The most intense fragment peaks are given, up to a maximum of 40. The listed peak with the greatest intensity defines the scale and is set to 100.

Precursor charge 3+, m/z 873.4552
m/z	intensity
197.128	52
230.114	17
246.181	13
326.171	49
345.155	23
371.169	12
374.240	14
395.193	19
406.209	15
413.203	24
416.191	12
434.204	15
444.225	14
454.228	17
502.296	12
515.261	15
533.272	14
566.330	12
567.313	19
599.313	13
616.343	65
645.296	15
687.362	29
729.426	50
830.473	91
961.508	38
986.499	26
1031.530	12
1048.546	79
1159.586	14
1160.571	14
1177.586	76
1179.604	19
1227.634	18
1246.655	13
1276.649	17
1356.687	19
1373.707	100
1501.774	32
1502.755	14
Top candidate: GASFAVEGATLLGAPVESMTLNQQVK (prob. 0.99)
Precursor mass error: +0.6 ppm
Share of listed intensity explained: 89%
Cleavages seen: 14 of 25
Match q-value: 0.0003
Measured neutral mass: 2617.344 Da
Identified fragments: 246.181 is y2, 374.240 is y3, 502.296 is y4, 616.343 is y5, 729.426 is y6, 830.473 is y7, 961.508 is y8, 1048.546 is y9, 1177.586 is y10, 1276.649 is y11, 1373.707 is y12, 687.362 is y12^2, 1501.774 is y14, 434.204 is b5, 533.272 is b6, 599.313 is y5-NH3, 1031.530 is y9-NH3, 1159.586 is y10-H2O, 1160.571 is y10-NH3, 1356.687 is y12-NH3, 345.155 is b4-H2O, 416.191 is b5-H2O, 515.261 is b6-H2O, 986.499 is b11-H2O, 1227.634 is b14-H2O, 406.209 is a5, 197.128 is internal PV, 230.114 is internal GAT, 326.171 is internal PVE, 371.169 is internal NQQ, 413.203 is internal PVES, 645.296 is internal PVESMT

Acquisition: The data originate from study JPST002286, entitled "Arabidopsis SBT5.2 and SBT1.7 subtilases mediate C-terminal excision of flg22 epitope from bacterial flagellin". The study sought Arabidopsis apoplastic proteases that cleave bacterial flagellin at the C-terminus of the flg22 epitope. Proteins secreted into submerged culture medium were separated by native two-dimensional electrophoresis, active gel pieces were found with a fluorescence-quenching substrate and identified by in-gel digestion proteomics. Flagellin digests made with medium from wild-type and subtilase mutant plants were compared, and the leaf apoplast proteome was compared with the submerged culture medium proteome. Sample conditions: organism: Arabidopsis thaliana; strain: Columbia; material: native 2D gel piece of submerged culture medium; genotype: wild type; medium: B5 liquid medium with 1% sucrose; extract: in-gel Lys-C/trypsin digest. The digestion used trypsin. The peptide ions were fragmented by HCD; the mass spectrometer was Q Exactive.